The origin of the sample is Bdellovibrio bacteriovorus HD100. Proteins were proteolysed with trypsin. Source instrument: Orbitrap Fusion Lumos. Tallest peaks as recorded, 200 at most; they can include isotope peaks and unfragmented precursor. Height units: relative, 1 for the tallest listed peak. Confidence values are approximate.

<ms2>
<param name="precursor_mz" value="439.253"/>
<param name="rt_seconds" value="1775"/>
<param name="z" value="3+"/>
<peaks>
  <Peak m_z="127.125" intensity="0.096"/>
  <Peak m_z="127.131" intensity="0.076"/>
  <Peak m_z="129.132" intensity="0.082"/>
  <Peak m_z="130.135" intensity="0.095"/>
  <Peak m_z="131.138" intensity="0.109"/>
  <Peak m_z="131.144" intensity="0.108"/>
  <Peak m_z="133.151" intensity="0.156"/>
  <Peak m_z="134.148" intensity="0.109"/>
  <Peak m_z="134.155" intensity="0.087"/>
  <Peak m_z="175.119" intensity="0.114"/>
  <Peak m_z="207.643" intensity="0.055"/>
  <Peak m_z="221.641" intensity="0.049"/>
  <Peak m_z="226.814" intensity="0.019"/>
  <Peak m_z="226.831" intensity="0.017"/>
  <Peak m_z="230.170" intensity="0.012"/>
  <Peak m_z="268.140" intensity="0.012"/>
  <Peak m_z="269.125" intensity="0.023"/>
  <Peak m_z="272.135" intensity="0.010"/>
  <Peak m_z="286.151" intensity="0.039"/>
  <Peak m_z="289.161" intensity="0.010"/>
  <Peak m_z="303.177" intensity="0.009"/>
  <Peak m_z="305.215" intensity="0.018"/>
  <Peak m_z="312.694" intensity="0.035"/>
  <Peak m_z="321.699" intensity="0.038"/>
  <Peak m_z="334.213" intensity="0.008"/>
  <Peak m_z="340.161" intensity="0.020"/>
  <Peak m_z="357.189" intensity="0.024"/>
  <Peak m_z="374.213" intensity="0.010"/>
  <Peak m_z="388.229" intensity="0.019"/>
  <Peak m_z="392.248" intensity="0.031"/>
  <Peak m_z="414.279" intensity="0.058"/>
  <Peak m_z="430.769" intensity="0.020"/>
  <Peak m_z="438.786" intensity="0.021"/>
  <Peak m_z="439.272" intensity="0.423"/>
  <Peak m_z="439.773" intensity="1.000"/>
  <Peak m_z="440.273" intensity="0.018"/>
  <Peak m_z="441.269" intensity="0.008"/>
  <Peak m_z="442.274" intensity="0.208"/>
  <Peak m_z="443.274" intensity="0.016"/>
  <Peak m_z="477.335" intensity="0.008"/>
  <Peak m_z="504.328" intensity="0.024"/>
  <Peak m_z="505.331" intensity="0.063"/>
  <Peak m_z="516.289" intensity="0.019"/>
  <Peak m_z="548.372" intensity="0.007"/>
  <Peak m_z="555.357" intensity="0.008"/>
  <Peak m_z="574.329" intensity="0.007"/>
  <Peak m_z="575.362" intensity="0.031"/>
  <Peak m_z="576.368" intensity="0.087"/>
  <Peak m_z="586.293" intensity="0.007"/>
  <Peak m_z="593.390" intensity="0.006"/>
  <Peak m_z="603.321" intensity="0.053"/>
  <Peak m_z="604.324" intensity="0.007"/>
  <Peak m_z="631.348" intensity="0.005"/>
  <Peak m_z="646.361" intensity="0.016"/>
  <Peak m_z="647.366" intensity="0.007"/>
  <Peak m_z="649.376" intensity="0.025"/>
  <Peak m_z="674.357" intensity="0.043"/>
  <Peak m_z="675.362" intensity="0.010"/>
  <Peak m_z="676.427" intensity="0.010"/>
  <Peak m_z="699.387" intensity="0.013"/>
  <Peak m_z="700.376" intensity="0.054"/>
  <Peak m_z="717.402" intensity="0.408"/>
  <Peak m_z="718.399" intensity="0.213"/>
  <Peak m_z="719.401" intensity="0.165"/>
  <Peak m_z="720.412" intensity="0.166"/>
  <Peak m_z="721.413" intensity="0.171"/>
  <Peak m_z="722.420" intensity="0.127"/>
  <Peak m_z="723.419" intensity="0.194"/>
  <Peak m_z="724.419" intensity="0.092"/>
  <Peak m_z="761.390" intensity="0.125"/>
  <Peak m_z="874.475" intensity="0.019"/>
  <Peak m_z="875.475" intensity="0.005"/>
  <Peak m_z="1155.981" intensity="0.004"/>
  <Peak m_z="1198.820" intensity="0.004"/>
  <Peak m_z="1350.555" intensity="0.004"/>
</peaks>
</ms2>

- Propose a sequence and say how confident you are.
  [TMTpro]-HISASQVNR (prob. 99%)

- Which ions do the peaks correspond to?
  b1 at 442.274 | tag reporter at 133.151 | y7 at 761.390 | y1 at 175.119 | tag reporter at 134.148 | tag reporter at 131.138 | tag reporter at 131.144 | tag reporter at 127.125 | tag reporter at 130.135 | tag reporter at 134.155 | tag reporter at 129.132 | tag reporter at 127.131 | a1 at 414.279 | y5 at 603.321 | b1²⁺ at 221.641 | y6 at 674.357 | b3²⁺ at 321.699 | b3-H2O²⁺ at 312.694 | y3 at 388.229 | y4 at 516.289 | y8 at 874.475 | tag ion at 305.215 | b1+i at 443.274 | y6+i at 675.362 | y2-NH3 at 272.135 | y2 at 289.161 | b2 at 555.357 | y5+i at 604.324 | y5-NH3 at 586.293 | y8+i at 875.475

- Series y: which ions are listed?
  y1, y2, y3, y4, y5, y6, y7 and y8.

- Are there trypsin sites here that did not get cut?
  Count: 0.

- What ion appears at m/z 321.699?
  The peak at m/z 321.699 is the ion b3²⁺, which here means the first 3 residues (HIS), charge 2+.